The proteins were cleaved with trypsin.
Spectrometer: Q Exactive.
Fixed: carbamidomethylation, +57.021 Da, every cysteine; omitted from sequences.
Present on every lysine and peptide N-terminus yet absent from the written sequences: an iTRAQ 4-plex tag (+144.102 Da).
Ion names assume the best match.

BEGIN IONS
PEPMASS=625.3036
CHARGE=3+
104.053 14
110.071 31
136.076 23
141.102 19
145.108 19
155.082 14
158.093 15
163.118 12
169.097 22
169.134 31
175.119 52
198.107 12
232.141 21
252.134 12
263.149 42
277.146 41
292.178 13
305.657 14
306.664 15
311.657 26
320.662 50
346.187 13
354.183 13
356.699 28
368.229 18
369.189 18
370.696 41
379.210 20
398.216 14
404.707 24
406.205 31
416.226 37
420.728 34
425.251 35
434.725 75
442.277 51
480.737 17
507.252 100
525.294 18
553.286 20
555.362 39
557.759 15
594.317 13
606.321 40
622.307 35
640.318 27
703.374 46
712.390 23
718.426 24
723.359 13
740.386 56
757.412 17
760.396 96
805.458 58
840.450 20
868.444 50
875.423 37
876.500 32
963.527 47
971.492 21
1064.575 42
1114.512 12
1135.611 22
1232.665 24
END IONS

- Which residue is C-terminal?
  Arginine [R].

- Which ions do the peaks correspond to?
  175.12 (y1 +R), 406.21 (y4 +SGS), 507.25 (y5 +T), 606.32 (y6 +V), 703.37 (y7 +P), 760.40 (y8 +G), 875.42 (y9 +N[Deamidated]), 740.39 (b4), 370.70 (b4++), 868.44 (b5 +Q), 434.73 (b5++), 1114.51 (b7 +MN[Deamidated]), 557.76 (b7++), 158.09 (y1-NH3), 594.32 (b3-NH3), 723.36 (b4-NH3), 712.39 (a4), 840.45 (a5), 104.05 (Imm-M), 136.08 (Imm-Y), 145.11 (whole tag)

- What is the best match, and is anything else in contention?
  RFYEQMN[Deamidated]GPVTSGSR
Est. probability: 99%
Runners-up: none

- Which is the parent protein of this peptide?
  Elongation factor 1-delta (Eef1d, P57776), residues 24 to 38.